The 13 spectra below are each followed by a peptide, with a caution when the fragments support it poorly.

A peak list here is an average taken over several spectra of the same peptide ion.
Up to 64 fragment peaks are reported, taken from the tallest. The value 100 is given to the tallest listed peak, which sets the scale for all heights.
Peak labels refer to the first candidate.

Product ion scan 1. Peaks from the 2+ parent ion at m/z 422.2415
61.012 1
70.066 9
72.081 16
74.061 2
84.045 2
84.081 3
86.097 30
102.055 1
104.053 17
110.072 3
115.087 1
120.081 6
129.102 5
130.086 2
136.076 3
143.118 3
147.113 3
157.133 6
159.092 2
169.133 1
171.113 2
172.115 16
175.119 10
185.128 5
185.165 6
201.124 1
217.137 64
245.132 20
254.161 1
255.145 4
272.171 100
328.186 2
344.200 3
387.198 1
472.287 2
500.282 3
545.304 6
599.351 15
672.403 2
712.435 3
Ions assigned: Imm-P at 70.066, Imm-V at 72.081, Imm-L/I at 86.097, Imm-M at 104.053, y1 at 175.119, a2 at 217.137, b2 at 245.132, y2-H2O at 254.161, y2-NH3 at 255.145, y2 at 272.171, VID internal at 328.186, b3 at 344.200, y3 at 387.198, y4 at 500.282, y5 at 599.351, y6 at 712.435
Sequences that fit: {"MIVIDPR": "confident, 99%"}

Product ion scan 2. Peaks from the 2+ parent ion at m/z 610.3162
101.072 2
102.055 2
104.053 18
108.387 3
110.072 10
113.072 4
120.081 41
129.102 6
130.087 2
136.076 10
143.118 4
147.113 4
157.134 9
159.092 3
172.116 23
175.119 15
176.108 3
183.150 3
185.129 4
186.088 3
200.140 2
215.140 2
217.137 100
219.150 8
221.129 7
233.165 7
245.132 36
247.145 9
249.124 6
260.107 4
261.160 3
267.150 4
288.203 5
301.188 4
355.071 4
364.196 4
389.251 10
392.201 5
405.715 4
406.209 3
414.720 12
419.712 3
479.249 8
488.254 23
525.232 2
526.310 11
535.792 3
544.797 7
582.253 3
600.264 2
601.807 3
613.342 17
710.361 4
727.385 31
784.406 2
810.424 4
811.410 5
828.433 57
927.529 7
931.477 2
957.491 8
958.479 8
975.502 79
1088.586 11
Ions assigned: Imm-M at 104.053, Imm-H at 110.072, Imm-F at 120.081, y1 at 175.119, TI internal at 215.140, a2 at 217.137, FT-CO internal at 221.129, LF-CO internal at 233.165, b2 at 245.132, FT internal at 249.124, LF internal at 261.160, y2 at 288.203, y6++ at 364.196, y3 at 389.251, b3 at 392.201, y7-H2O++ at 405.715, y7-NH3++ at 406.209, y7++ at 414.720, y8-H2O++ at 479.249, y8++ at 488.254, y4 at 526.310, y9-H2O++ at 535.792, y9++ at 544.797, p-NH3++ at 601.807, y5 at 613.342, y6-NH3 at 710.361, y6 at 727.385, y7-H2O at 810.424, y7-NH3 at 811.410, y7 at 828.433, y8-H2O at 957.491, y8-NH3 at 958.479, y8 at 975.502, y9 at 1088.586
Sequences that fit: {"MLFTNSHTIR": "confident, 99%"}

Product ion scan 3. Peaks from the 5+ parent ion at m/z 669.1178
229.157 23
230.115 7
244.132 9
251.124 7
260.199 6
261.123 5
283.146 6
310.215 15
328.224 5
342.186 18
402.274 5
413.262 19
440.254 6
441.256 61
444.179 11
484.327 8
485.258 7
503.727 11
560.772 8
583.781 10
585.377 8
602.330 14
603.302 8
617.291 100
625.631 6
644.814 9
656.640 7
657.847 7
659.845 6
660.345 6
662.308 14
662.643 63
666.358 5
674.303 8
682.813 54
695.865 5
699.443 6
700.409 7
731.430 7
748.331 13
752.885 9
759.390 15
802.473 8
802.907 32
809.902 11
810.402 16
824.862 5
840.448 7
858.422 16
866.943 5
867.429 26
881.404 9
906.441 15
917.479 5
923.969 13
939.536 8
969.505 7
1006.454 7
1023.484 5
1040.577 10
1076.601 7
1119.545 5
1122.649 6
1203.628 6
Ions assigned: y2 at 260.199, y4 at 402.274, b9++ at 503.727, y11++ at 602.330, b11++ at 617.291, y12-NH3++ at 657.847, y12++ at 666.358, b12-NH3++ at 674.303, b12++ at 682.813, y7 at 731.430, b13++ at 748.331, y14++ at 759.390, y8 at 802.473, y15++ at 802.907, y16-H2O++ at 858.422, y16++ at 867.429, y17++ at 923.969, y9 at 939.536, b9 at 1006.454, y10 at 1040.577, b10 at 1119.545
Sequences that fit: {"MDSIHGHEVLNMMIESGEQYTHASLEAAIK": "confident, 99%"}

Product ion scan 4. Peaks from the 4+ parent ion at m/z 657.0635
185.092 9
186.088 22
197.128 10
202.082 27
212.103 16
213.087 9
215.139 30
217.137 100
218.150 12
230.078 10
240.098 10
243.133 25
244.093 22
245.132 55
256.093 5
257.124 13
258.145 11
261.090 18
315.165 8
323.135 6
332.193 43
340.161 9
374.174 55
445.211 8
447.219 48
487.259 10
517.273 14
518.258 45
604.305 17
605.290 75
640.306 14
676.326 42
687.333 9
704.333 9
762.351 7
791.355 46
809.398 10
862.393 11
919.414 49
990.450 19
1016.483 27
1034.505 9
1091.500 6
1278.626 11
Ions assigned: NA internal at 186.088, N(deam)N-CO internal at 202.082, EI-CO internal at 215.139, a2 at 217.137, y2 at 218.150, N(deam)N internal at 230.078, EI internal at 243.133, GAD internal at 244.093, b2 at 245.132, QQ internal at 257.124, ME internal at 261.090, y3-NH3 at 315.165, y3 at 332.193, b3 at 374.174, MEIA internal at 445.211, y4 at 447.219, b4 at 487.259, y5 at 518.258, y6 at 605.290, y7 at 676.326, y8 at 791.355, b14-H2O++ at 809.398, y9 at 862.393, y10 at 919.414, y11 at 990.450, y12 at 1091.500, b11 at 1278.626
Sequences that fit: {"LMEIAQQQHAQQQTAGADASAN(deam)NAK": "probable, 90%", "LMEIAQQQHAQQQTAGADASANN(deam)AK": "unlikely, 5%"}
The doubt is over which residue is modified.

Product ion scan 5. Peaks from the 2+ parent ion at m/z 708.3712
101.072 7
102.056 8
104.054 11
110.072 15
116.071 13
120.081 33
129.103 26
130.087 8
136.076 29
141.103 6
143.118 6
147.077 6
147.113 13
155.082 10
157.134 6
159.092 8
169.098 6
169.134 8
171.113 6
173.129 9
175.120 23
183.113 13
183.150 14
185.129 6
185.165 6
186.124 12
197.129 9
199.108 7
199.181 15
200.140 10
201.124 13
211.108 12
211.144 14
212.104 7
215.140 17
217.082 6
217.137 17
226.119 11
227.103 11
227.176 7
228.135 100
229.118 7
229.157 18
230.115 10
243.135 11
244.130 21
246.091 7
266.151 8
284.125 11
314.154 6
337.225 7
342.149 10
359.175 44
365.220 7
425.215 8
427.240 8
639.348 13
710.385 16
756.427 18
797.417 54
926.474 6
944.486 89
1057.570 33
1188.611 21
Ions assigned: Imm-M at 104.054, Imm-F at 120.081, Imm-Y at 136.076, LS-CO internal at 173.129, y1 at 175.120, LS-H2O internal at 183.113, TL-H2O internal at 197.129, a2 at 200.140, LS internal at 201.124, b2-NH3 at 211.108, TL internal at 215.140, b2 at 228.135, NM internal at 246.091, b3-NH3 at 342.149, b3 at 359.175, y3 at 425.215, y5 at 639.348, y6 at 710.385, y7 at 797.417, y8-H2O at 926.474, y8 at 944.486, y9 at 1057.570, y10 at 1188.611
Sequences that fit: {"LNMLFSATLSYR": "confident, 99%"}

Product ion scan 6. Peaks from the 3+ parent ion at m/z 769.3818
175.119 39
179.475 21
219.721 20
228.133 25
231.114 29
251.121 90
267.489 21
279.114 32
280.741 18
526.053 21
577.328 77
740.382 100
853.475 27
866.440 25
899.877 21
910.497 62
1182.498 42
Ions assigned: y1 at 175.119, MV internal at 231.114, a2 at 251.121, b2 at 279.114, y5 at 577.328, y6 at 740.382, y7 at 853.475, y8 at 910.497, b10 at 1182.498
Sequences that fit: {"MFYTMVHNSAITGIYSTTLR": "probable, 90%"}

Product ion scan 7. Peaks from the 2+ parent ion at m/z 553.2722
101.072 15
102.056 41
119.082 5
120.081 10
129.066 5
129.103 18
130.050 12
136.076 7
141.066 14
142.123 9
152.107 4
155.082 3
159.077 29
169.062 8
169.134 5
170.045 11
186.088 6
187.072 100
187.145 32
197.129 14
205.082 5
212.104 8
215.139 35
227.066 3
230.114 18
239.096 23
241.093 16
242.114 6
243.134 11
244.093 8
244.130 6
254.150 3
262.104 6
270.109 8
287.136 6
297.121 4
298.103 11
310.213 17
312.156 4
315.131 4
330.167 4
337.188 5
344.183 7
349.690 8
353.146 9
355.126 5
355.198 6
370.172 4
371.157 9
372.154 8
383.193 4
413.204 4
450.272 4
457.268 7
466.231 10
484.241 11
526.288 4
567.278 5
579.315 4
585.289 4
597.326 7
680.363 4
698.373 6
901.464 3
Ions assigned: Imm-Q at 101.072, Imm-E at 102.056, y2-H2O at 187.072, a2 at 187.145, b2-H2O at 197.129, y2 at 205.082, b2 at 215.139, y3-H2O at 244.093, y3 at 262.104, TQG internal at 287.136, QGE-H2O internal at 297.121, b3-H2O at 310.213, IES-H2O internal at 312.156, QGE internal at 315.131, IES internal at 330.167, TIE internal at 344.183, y4-H2O at 372.154, b4 at 457.268, b5-H2O at 526.288, b6-H2O at 597.326, b7-H2O at 698.373, b9 at 901.464
Sequences that fit: {"LTIESATQGEG": "probable, 90%"}

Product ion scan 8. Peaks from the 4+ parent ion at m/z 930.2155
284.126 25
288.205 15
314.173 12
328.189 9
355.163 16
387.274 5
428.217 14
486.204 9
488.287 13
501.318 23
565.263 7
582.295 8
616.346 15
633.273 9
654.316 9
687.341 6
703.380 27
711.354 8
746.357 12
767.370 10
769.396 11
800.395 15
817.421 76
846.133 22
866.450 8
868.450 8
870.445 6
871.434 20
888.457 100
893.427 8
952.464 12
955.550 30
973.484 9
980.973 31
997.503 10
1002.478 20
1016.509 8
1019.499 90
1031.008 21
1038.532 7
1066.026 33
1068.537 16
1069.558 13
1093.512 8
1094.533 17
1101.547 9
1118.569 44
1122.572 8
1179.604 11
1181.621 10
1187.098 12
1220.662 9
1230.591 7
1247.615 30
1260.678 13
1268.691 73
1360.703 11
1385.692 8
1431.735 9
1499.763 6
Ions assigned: PGE internal at 284.126, y2 at 288.205, ALE internal at 314.173, PGEA internal at 355.163, y3 at 387.274, PGEAM internal at 486.204, y4 at 501.318, b6-NH3 at 565.263, b6 at 582.295, y5 at 616.346, PGEAMF internal at 633.273, y6 at 703.380, y7-NH3 at 800.395, y7 at 817.421, y8-H2O at 870.445, y8-NH3 at 871.434, y8 at 888.457, b9 at 973.484, y9 at 1019.499, b19++ at 1066.026, b20++ at 1094.533, y10-NH3 at 1101.547, y10 at 1118.569, y11-NH3 at 1230.591, y11 at 1247.615, y12 at 1360.703, y13 at 1431.735
Sequences that fit: {"LNPGEAMFLFAETPHAYLQGVALEVMANSDNVLR": "confident, 99%"}

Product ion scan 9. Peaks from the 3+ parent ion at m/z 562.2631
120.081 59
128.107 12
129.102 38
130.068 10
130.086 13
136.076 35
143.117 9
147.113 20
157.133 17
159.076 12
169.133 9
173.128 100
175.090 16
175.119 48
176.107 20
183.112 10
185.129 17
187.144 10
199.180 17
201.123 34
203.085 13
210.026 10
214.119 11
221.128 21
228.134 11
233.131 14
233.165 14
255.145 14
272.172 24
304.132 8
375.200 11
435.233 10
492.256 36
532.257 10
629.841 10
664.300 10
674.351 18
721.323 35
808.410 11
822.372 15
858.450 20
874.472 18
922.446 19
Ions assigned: Imm-F at 120.081, Imm-Y at 136.076, a2 at 175.090, y1 at 175.119, b2 at 203.085, y2-NH3 at 255.145, y2 at 272.172, b3 at 304.132, LNF internal at 375.200, y3 at 435.233, y4 at 492.256, y6 at 664.300, y7 at 721.323, y8 at 822.372
Sequences that fit: {"MATLNFNATGGDGYPR": "confident, 99%"}

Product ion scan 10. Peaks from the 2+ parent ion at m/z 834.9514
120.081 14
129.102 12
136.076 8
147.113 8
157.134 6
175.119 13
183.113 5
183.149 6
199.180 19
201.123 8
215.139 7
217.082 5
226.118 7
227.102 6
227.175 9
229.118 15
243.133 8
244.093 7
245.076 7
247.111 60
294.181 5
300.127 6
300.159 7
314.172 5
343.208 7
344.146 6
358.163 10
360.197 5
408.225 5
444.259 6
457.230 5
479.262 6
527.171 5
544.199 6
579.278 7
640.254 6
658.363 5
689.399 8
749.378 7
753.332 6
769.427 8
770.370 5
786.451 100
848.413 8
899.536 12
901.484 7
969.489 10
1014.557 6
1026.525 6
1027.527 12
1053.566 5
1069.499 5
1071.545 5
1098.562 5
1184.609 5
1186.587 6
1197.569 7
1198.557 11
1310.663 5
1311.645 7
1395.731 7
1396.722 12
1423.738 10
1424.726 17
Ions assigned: Imm-F at 120.081, y1-H2O at 129.102, y1 at 147.113, a2 at 199.180, b2 at 227.175, y2 at 294.181, y3 at 408.225, y4 at 479.262, y6 at 689.399, y7-NH3 at 769.427, b7 at 770.370, y7 at 786.451, y8 at 899.536, y13-H2O at 1424.726
Sequences that fit: {"LLNEN(deam)NALPPLANFK": "possible, 50%", "LLN(deam)ENNALPPLANFK": "unlikely, 35%", "LLNENN(deam)ALPPLANFK": "unlikely, 10%"}
The doubt is over which residue is modified.

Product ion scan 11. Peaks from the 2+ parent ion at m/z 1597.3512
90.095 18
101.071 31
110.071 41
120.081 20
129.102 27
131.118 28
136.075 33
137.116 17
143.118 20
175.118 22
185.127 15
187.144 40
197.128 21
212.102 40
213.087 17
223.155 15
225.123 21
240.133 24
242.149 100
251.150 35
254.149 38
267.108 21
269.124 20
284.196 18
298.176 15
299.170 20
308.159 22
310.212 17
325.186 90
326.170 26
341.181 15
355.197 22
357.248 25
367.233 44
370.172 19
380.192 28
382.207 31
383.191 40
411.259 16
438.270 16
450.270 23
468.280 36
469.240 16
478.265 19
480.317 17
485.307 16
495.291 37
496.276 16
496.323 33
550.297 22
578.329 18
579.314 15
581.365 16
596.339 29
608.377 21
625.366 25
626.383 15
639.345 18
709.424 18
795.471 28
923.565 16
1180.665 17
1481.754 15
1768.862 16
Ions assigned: Imm-Q at 101.071, Imm-H at 110.071, y1-H2O at 129.102, b2-NH3 at 225.123, b2 at 242.149, LGL internal at 284.196, b3-H2O at 325.186, b3-NH3 at 326.170, EHL internal at 380.192, b4-H2O at 438.270, b5-H2O at 495.291, b5-NH3 at 496.276, y4 at 496.323, b6-H2O at 608.377, y5 at 625.366, b6 at 626.383, b7-H2O at 709.424, y7 at 795.471, y8 at 923.565, y10 at 1180.665, y13 at 1481.754, y16 at 1768.862
Sequences that fit: {"LQTLGLTQGTVVTISAEGEDEQKAVEHLVK": "probable, 90%"}

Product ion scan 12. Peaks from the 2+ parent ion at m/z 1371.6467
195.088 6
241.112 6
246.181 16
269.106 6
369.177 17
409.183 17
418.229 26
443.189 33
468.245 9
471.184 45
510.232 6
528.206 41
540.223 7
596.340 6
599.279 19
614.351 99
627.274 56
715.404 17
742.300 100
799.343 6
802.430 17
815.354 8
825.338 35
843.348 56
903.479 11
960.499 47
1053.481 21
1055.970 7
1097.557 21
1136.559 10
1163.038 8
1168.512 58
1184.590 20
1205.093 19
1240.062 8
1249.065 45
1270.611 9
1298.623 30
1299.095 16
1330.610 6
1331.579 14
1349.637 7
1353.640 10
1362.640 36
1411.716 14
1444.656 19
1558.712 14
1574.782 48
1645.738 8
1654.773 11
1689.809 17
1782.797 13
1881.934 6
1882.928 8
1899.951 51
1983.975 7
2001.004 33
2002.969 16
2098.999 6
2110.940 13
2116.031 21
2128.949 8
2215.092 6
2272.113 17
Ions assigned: HG internal at 195.088, MH-CO internal at 241.112, y2 at 246.181, MH internal at 269.106, PVGD internal at 369.177, HGVD internal at 409.183, y4 at 418.229, a4 at 443.189, PVGDV internal at 468.245, b4 at 471.184, b5 at 528.206, y6-H2O at 596.340, a6 at 599.279, y6 at 614.351, b6 at 627.274, y7 at 715.404, b7 at 742.300, y8 at 802.430, a8 at 815.354, b8-H2O at 825.338, b8 at 843.348, y9 at 903.479, y10 at 960.499, b10 at 1053.481, b20-H2O++ at 1055.970, y11 at 1097.557, y22++ at 1136.559, b22++ at 1163.038, b11 at 1168.512, y12 at 1184.590, y23++ at 1205.093, b24-H2O++ at 1240.062, b24++ at 1249.065, y24++ at 1270.611, y13 at 1298.623, b12 at 1331.579, p-H2O++ at 1362.640, y14 at 1411.716, b13 at 1444.656, b14 at 1558.712, y15 at 1574.782, b15 at 1645.738, y16 at 1689.809, b16 at 1782.797, y18-H2O at 1881.934, y18-NH3 at 1882.928, y18 at 1899.951, y19-NH3 at 1983.975, y19 at 2001.004, y20-NH3 at 2098.999, b20-H2O at 2110.940, y20 at 2116.031, b20 at 2128.949, y21 at 2215.092, y22 at 2272.113
Sequences that fit: {"MAMHGVDTPIDYLNSHGTSTPVGDVK": "confident, 99%"}

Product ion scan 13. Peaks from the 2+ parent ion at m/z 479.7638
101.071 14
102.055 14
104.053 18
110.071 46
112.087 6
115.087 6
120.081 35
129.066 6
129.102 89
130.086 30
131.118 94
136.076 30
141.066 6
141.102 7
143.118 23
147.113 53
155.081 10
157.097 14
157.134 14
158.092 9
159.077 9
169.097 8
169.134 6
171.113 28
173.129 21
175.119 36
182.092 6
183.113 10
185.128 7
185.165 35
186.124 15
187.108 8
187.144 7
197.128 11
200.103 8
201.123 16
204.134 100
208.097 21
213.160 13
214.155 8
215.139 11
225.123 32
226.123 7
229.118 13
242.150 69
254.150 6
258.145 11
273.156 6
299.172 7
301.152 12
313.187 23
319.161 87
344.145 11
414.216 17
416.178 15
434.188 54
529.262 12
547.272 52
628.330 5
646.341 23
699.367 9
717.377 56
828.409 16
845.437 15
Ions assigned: Imm-Q at 101.071, y1-H2O at 129.102, y1-NH3 at 130.086, AV-CO internal at 143.118, y1 at 147.113, AV internal at 171.113, VL-CO internal at 185.165, y2-H2O at 186.124, y2-NH3 at 187.108, QA internal at 200.103, LD-CO internal at 201.123, y2 at 204.134, VL internal at 213.160, a2 at 214.155, b2-NH3 at 225.123, b2-NH3 isotope at 226.123, LD internal at 229.118, b2 at 242.150, QAV internal at 299.172, y3-H2O at 301.152, b3 at 313.187, y3 at 319.161, LDN(deam) internal at 344.145, y8-H2O++ at 414.216, y4-H2O at 416.178, y4 at 434.188, y5-H2O at 529.262, y5 at 547.272, y6-H2O at 628.330, y6 at 646.341, y7-H2O at 699.367, y7 at 717.377, y8-NH3 at 828.409, y8 at 845.437
Sequences that fit: {"LQAVLDN(deam)GK": "confident, 99%"}

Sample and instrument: Sample: Escherichia coli. The fragments were produced by HCD.